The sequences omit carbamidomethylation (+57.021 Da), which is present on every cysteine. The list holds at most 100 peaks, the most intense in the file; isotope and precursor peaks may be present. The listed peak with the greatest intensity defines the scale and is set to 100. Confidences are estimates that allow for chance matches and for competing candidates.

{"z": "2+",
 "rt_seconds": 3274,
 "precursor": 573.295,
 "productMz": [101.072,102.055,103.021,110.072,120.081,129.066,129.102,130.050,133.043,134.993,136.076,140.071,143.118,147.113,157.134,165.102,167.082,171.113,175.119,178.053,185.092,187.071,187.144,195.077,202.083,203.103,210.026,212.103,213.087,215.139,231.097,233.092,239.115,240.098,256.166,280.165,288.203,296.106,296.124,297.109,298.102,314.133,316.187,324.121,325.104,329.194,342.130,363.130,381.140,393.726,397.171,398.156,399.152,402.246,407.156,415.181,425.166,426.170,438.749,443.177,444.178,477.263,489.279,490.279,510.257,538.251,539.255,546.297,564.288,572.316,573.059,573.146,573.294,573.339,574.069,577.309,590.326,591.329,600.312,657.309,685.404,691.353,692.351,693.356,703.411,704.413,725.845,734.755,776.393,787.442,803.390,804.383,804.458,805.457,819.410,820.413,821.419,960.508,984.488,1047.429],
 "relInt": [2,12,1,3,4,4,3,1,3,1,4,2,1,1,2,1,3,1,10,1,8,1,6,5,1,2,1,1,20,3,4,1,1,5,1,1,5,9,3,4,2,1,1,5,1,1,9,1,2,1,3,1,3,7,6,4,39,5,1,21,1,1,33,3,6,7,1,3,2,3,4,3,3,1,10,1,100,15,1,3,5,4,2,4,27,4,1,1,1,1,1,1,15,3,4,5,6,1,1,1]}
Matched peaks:
175.119,y1 +R
288.203,y2 +L
402.246,y3 +N
489.279,y4 +S
590.326,y5 +T
703.411,y6 +L
804.458,y7 +T
213.087,b2 +(-17.03)-QT
342.130,b3 +E
443.177,b4 +T
657.309,b6 +LT
685.404,y6-H2O
393.726,y7-H2O²⁺
195.077,b2-H2O
324.121,b3-H2O
325.104,b3-NH3
425.166,b4-H2O
538.251,b5-H2O
185.092,a2
314.133,a3
415.181,a4
564.288,precursor-H2O²⁺
573.294,precursor²⁺
187.144,TL-CO internal
202.083,SN internal
203.103,TE-CO internal
215.139,TL internal
231.097,TE internal
316.187,TLT internal
101.072,Imm-Q
102.055,Imm-E
426.170,b4-H2O M+1
444.178,b4 M+1
490.279,y4 M+1
539.255,b5-H2O M+1
591.329,y5 M+1
704.413,y6 M+1
805.457,y7 M+1
Top candidate: (-17.03)-QTETLTSNLR
How sure: very high, 99%
Theoretical neutral mass: 1144.5724 Da; Explained intensity: 72%; Cleavages seen: 8 of 9; Order taken from the database: Q1-T2

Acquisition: Derived from Homo sapiens. Sample conditions: strain: U2OS; material: cells; method: Q Exactive HF. Proteins were digested with trypsin. Ions fragmented via HCD.